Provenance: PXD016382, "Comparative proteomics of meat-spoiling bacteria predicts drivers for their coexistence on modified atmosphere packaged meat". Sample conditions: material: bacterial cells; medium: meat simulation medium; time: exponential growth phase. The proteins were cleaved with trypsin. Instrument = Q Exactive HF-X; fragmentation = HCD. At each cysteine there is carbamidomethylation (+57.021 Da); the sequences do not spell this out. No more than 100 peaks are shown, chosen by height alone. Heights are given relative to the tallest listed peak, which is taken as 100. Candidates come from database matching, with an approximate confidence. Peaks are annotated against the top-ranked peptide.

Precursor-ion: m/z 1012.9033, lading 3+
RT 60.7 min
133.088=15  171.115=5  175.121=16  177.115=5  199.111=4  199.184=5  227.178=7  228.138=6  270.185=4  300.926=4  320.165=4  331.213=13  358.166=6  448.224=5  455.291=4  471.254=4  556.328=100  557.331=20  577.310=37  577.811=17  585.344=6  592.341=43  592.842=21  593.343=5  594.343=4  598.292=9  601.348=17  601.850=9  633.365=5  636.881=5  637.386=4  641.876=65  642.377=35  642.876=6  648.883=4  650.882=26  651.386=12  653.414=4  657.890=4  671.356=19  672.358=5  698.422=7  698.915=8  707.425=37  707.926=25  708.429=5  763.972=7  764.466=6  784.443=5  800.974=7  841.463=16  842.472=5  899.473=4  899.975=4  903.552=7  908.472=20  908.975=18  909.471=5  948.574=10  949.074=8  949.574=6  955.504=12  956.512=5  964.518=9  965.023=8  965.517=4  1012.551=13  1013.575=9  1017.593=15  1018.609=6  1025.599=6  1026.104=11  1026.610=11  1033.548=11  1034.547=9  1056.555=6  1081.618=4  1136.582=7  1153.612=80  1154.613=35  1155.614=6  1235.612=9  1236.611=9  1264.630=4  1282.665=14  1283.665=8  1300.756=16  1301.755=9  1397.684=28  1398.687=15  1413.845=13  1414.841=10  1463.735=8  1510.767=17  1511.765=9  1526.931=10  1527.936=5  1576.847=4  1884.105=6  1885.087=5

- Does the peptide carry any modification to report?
  No modifications to list.

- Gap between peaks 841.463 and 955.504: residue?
  The peaks are 114.041 apart, matching asparagine (N) with residue mass 114.043.

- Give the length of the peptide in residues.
  29 amino acid residues.

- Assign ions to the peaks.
  175.12: y1, 331.21: y3, 556.33: y5, 671.36: y6, 784.44: y7, 841.46: y8, 955.50: y9, 1056.56: y10, 1153.61: y11, 577.31: y11++, 1282.67: y12, 1397.68: y13, 1510.77: y14, 171.12: b2, 270.19: b3, 653.41: b7, 903.55: b9, 1017.59: b10, 601.35: b12++, 1300.76: b13, 650.88: b13++, 1413.85: b14, 707.43: b14++, 1526.93: b15, 763.97: b15++, 1136.58: y11-NH3, 592.34: b12-H2O++, 641.88: b13-H2O++, 698.42: b14-H2O++, 698.92: b14-NH3++, 199.11: int(PT), 199.18: int(IL-CO), 227.18: int(IL), 228.14: int(GVA), 358.17: int(LDE), 455.29: int(LILD), 471.25: int(ILDE), 598.29: int(PTNGLD), 557.33: y5 isotope, 577.81: y11++ isotope, 592.84: b12-H2O++ isotope, 593.34: b12-H2O++ 2nd isotope, 601.85: b12++ isotope, 642.38: b13-H2O++ isotope, 642.88: b13-H2O++ 2nd isotope, 651.39: b13++ isotope, 672.36: y6 isotope, 707.93: b14++ isotope, 708.43: b14++ 2nd isotope, 842.47: y8 isotope, 956.51: y9 isotope, 1154.61: y11 isotope, 1155.61: y11 2nd isotope, 1283.67: y12 isotope, 1301.76: b13 isotope, 1398.69: y13 isotope, 1414.84: b14 isotope, 1511.77: y14 isotope, 1527.94: b15 isotope

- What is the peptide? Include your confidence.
  LGVAQAILHNPSVLILDEPTNGLDPQGVR
Certainty: confident, 99%
Other candidates: nothing close
Apparently also in the isolation window: GYVQINISDPFTDIEGVR, 2+, precursor 1012.02. Ions: 320.17: b3, 448.22: b4, 1033.55: y9, 1235.61: y11